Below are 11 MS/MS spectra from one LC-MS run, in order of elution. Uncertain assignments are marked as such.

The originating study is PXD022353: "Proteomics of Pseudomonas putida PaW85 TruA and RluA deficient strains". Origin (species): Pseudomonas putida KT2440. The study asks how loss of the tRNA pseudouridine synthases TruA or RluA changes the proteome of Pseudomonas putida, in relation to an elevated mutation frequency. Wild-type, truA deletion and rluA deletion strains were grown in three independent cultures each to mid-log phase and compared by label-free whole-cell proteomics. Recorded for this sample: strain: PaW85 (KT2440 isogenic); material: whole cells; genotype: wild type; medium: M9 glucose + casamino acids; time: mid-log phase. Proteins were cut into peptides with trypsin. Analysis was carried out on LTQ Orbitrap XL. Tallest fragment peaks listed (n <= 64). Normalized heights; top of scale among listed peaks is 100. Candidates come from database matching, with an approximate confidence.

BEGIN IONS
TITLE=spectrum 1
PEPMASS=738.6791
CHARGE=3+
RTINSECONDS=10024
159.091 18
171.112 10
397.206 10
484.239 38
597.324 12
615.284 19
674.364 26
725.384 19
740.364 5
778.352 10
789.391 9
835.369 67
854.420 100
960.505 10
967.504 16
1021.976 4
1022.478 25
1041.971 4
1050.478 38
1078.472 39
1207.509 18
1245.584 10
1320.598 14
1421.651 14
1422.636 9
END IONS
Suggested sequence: LGGN(+0.98)LEAHTLEGWGYNYYR
ID confidence: low, 45%
Next best: LGGNLEAHTLEGWGYNYYR as its M+1 isotope, low, 40%
Source protein: Ecotin (eco, Q88IC7)
Ion assignments for the leading candidate: imm(W) at 159.091; b2+ at 171.112; y4+ at 615.284; y5+ at 778.352; y6+ at 835.369; y17++ at 1022.478; y18-H2O++ at 1041.971; y8+ at 1078.472; y9+ at 1207.509; y10+ at 1320.598; y11+ at 1421.651

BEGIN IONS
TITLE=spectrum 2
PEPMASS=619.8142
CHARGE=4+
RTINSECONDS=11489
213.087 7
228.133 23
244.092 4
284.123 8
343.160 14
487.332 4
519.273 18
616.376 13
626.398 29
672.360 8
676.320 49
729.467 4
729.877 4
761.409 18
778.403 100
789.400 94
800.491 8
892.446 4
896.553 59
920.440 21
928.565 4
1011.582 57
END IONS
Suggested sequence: RWDFALMPDASQEQALEALRK as its M+1 isotope
ID confidence: high, 99%
Next best: nothing close
Elemental formula: C109H171N31O33S | Source protein: Uncharacterized protein (PP_5633, A0A140FWI6) | Order not shown by the fragments: R1-A5, A10-E13, A18-K21
Ion assignments: PD internal at 213.087; PDA internal at 284.123; y4+ at 487.332; y14+++ at 519.273; y5+ at 616.376; y12++ at 672.360; b5+ at 676.320; y6+ at 729.467; y13++ at 729.877; a6+ at 761.409; y14++ at 778.403; b6+ at 789.400; y7+ at 800.491; a7+ at 892.446; b7+ at 920.440; y8+ at 928.565

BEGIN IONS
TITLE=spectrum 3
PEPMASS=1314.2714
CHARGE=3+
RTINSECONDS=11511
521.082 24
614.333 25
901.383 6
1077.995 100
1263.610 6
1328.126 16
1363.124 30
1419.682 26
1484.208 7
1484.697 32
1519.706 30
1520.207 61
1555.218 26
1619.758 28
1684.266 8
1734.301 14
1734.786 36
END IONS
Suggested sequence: AAEEATEQAAELAEEQLPGEELLQDEQEGTDGERPR as its M+2 isotope
ID confidence: low, 50%
Next best: AAEEATEQ(+0.98)AAELAEEQLPGEELLQDEQEGTDGERPR as its M+1 isotope, very low, 10%
Ion assignments for the leading candidate: y5+ at 614.333; b9+ at 901.383; y19++ at 1077.995; y24++ at 1363.124; y25++ at 1419.682; y27++ at 1519.706; y27++ isotope at 1520.207; y28++ at 1555.218; y31++ at 1734.301

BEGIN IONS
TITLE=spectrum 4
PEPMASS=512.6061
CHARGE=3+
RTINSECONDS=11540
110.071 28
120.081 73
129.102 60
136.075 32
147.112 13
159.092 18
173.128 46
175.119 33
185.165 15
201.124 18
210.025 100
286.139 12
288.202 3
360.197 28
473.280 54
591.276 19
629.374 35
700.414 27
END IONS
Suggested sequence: YQADLPFAGVLANR as its M+1 isotope
ID confidence: fairly high, 90%
Next best: nothing close
Elemental formula: C70H107N19O20 | Source protein: Hydrogenobyrinate a,c-diamide synthase (cobB, A5W7R0) | Order not shown by the fragments: Y1-L5, P6-F7, G9-V10, A12-N13
Ion assignments: imm(F) at 120.081; imm(Y) at 136.075; y1+ at 175.119; y3+ at 360.197; y4+ at 473.280; b5+ at 591.276; y6+ at 629.374; y7+ at 700.414

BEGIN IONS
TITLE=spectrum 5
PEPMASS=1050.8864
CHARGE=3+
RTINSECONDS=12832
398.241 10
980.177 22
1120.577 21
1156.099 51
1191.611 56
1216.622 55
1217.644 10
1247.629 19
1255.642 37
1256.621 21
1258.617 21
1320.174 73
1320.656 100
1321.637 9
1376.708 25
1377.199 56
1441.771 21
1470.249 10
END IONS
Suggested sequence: VLGQLEQAADLFSHAQPKPMTSVDILAGGR as its M+1 isotope
ID confidence: fairly high, 90%
Next best: nothing close
Elemental formula: C138H225N39O43S | Source protein: Phosphoribosylformylglycinamidine synthase (purL, Q88P16) | Order not shown by the fragments: V1-Q4, D10-Q16, P17-K18, P19-R30
Ion assignments: b4+ at 398.241; y21++ at 1120.577; y22++ at 1156.099; y23++ at 1191.611; y12+ at 1216.622; y24++ at 1255.642; y25++ at 1320.174; y26++ at 1376.708; y26++ isotope at 1377.199; y14+ at 1441.771

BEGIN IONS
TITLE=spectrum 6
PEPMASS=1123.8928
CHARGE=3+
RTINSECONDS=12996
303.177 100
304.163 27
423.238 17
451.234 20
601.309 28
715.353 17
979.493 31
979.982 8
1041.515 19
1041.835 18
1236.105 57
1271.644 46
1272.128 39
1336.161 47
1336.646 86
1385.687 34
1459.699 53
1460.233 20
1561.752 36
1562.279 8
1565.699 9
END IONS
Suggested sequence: FVGFFVEAGLDLDGKDEHGKTFVEQIADQR as its M+2 isotope
ID confidence: fairly high, 90%
Next best: nothing close
Elemental formula: C152H227N39O48 | Source protein: Aminopeptidase (PP_0750, Q88PU8) | Order not shown by the fragments: F1-G3, G9-D13, G14-D28, Q29-R30
Ion assignments: y2+ at 303.177; b3+ at 304.163; a4+ at 423.238; b4+ at 451.234; y17++ at 979.493; b18-H2O++ at 979.982; y22++ at 1236.105; y23++ at 1271.644; y24++ at 1336.161; y25++ at 1385.687

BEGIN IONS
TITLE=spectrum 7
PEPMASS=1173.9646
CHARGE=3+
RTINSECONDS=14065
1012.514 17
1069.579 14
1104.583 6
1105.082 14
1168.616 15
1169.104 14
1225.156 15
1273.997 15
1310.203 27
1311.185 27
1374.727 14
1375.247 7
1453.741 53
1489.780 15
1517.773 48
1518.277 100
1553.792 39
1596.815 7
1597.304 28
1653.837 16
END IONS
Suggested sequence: IVLSAGAGTEGLLQALGLDQPAMQTRPLHMVMAK as its M+2 isotope
ID confidence: fairly high, 90%
Next best: nothing close
Elemental formula: C153H261N43O45S3 | Source protein: FAD dependent oxidoreductase domain-containing protein (PP_4931, Q88D96) | Order not shown by the fragments: I1-L3, S4-A5, G6-A7, G8-T9, G11-L12, A15-L16, G17-K34
Ion assignments: y18++ at 1012.514; b12+ at 1069.579; y20++ at 1104.583; y20++ isotope at 1105.082; y21++ at 1168.616; y22++ at 1225.156; y24++ at 1310.203; y25++ at 1374.727; y27++ at 1453.741; y29++ at 1517.773; y29++ isotope at 1518.277; y31++ at 1596.815; y31++ isotope at 1597.304

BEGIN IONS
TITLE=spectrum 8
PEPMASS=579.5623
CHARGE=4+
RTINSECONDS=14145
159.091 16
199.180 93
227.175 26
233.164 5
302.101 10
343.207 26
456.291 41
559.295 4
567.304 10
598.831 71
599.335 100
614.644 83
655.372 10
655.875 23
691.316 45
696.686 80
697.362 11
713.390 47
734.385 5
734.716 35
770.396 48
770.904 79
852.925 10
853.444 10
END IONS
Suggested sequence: ILFVHEDVVEAFLDKFQHK as its M+1 isotope
ID confidence: low, 45%
Next best: nothing close
Ion assignments: a2+ at 199.180; b2+ at 227.175; y4+ at 559.295; y9++ at 567.304; y15+++ at 614.644; y17+++ at 696.686; y18+++ at 734.385; y18+++ isotope at 734.716; y14++ at 852.925

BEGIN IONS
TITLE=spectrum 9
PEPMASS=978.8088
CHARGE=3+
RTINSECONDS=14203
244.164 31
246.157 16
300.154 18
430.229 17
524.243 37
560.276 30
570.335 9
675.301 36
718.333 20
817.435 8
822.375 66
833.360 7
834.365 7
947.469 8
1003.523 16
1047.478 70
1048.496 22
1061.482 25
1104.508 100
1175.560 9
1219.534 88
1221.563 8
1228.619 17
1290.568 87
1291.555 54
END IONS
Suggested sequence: IEGLSFGLWLNGEQVADGPQFDNAEAR as its M+1 isotope
ID confidence: medium, 80%
Next best: IEGLSFGLWLN(+0.98)GEQVADGPQFDNAEAR, very low, 5%
Source protein: Tryptophan--tRNA ligase (trpS, Q88NA1)
Ion assignments for the leading candidate: y2+ at 246.157; b3+ at 300.154; y9++ at 524.243; y5+ at 560.276; y6+ at 675.301; b8+ at 817.435; y7+ at 822.375; b9+ at 1003.523; y9+ at 1047.478; y10+ at 1104.508; y11+ at 1219.534; y12+ at 1290.568

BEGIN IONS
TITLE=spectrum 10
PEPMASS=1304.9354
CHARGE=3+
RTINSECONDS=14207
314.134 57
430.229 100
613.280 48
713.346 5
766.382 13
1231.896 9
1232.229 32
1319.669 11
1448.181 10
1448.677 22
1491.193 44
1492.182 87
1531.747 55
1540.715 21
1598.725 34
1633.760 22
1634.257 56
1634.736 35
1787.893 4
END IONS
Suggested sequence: MSPTDLADVSGYTYTYLMNGQAPDGNWTGVFKPGEK as its M+2 isotope
ID confidence: low, 55%
Next best: nothing close
Ion assignments: PTD internal at 314.134; y4+ at 430.229; PTDLAD internal at 613.280; y14++ at 766.382; y12+ at 1319.669; y27++ at 1491.193; y14+ at 1531.747; y28++ at 1540.715; y30++ at 1633.760; y30++ isotope at 1634.257; y17+ at 1787.893

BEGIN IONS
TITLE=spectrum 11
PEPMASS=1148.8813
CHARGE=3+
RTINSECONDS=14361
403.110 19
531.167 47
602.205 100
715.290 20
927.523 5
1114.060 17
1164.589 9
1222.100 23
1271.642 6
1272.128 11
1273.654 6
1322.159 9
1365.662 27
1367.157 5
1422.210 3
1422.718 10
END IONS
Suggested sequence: C(+57.02)MQ(-17.03)QALSTVDTPIDYLNTHGTSTPVGDVAEIK
ID confidence: very low, 35%
Next best: nothing close
Ion assignments: b3+ at 403.110; b4+ at 531.167; b5+ at 602.205; b6+ at 715.290; y9+ at 927.523; y21++ at 1114.060; y22++ at 1164.589; y23++ at 1222.100; y24++ at 1271.642; y13+ at 1273.654; y25++ at 1322.159; y26++ at 1365.662; y27++ at 1422.210